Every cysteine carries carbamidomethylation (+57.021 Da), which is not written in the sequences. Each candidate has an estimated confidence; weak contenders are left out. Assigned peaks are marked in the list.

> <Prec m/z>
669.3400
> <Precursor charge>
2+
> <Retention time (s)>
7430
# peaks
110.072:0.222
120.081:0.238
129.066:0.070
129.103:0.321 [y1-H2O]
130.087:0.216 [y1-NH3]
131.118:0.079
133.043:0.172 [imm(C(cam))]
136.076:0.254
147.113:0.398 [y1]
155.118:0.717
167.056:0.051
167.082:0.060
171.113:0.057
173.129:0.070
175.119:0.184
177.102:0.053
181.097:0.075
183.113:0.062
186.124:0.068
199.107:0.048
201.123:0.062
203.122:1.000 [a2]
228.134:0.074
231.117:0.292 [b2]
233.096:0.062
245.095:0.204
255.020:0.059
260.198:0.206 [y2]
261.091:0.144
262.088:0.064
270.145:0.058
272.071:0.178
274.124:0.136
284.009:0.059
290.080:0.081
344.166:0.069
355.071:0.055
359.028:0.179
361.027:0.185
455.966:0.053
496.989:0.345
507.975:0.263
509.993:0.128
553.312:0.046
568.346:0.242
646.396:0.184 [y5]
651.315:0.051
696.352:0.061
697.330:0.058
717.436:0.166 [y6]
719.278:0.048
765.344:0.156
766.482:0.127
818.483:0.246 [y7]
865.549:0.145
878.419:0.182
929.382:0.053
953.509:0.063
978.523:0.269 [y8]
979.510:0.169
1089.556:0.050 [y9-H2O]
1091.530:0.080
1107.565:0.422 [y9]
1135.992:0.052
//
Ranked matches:
#1 VMECTACIIIK - 90%
Modified residues: only the fixed ones
Calculated monoisotopic mass: 1336.6553 Da
Error: +7.6 ppm
Explained intensity: 38%
Protein match: Sacsin (SACS, Q9NZJ4)
Species: Homo sapiens

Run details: The biological source of the sample is Homo sapiens. Sample conditions: strain: HEK293T; material: cells; method: Q Exactive, data-dependent MS/MS. The peptides come from proteins digested with trypsin. Fragmentation was carried out by HCD.